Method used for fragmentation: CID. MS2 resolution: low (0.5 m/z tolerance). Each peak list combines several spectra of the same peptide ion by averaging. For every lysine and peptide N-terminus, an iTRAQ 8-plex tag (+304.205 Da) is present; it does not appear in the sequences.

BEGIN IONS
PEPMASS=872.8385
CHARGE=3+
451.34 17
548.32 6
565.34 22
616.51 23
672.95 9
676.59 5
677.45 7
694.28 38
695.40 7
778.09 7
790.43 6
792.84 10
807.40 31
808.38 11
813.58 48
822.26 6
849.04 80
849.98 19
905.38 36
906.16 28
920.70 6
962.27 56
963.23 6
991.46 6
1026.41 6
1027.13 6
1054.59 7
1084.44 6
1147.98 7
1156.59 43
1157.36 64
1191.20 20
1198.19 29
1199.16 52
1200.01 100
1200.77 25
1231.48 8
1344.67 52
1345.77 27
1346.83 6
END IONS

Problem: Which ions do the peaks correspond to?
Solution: b12(2+) (849.04), y14(2+) or b14(2+) (962.27), b8 (1344.67), b11(2+) (813.58), b3 or y3 (694.28), y13(2+) or b13(2+) (905.38), y4 or b4 (807.40), b8 iso1 (1345.77), b7(2+) (616.51), y2 (565.34), y1 (451.34), b8(2+) (672.95), b7 (1231.48), b10(2+) (778.09), y5 (920.70), y6 (991.46)

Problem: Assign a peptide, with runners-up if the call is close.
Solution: FNQLFNYLPLAALIENK
Match confidence: 0.99

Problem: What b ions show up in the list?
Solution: b7, b8, b10, b11 and b12.